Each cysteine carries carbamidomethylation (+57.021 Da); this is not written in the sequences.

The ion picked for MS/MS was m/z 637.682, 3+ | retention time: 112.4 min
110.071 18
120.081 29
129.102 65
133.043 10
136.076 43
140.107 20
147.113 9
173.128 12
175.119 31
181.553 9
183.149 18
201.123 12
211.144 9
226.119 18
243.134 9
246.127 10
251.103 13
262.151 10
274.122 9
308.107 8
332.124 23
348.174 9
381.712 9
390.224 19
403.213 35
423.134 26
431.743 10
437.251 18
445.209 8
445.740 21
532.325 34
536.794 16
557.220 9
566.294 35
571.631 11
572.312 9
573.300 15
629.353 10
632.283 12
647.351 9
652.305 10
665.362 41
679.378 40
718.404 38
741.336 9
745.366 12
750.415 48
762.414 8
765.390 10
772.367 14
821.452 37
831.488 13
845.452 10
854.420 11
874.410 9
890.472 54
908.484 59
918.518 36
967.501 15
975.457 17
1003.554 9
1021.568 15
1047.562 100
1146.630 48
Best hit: K(+56.03)IHTEPQLSAALEYVR - 70%
Neutral mass: 1910.024 Da
Annotated peaks: y8 = 908.484; b7 = 890.472; y6 = 750.415; imm. Y = 136.076; b5 = 665.362; y5 = 679.378; y7 = 821.452; y4 = 566.294; y1 = 175.119; b7^2 = 445.740; imm. H = 110.071; y3 = 437.251; b9-H2O^2 = 536.794; y9 = 1021.568; b8 = 1003.554; b6^2 = 381.712; b5-H2O = 647.351; b10-H2O^2 = 572.312; b6 = 762.414

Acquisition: The study covers Escherichia coli and Homo sapiens. The sample: strain: A549; material: cells; treatment: no fixation; dose: 1 mM labeling reagent; time: 30 min labeling; medium: Ham's F-12K with 10% FBS. Proteins were subjected to digestion with trypsin. Note that the data were acquired on Orbitrap Eclipse with HCD fragmentation.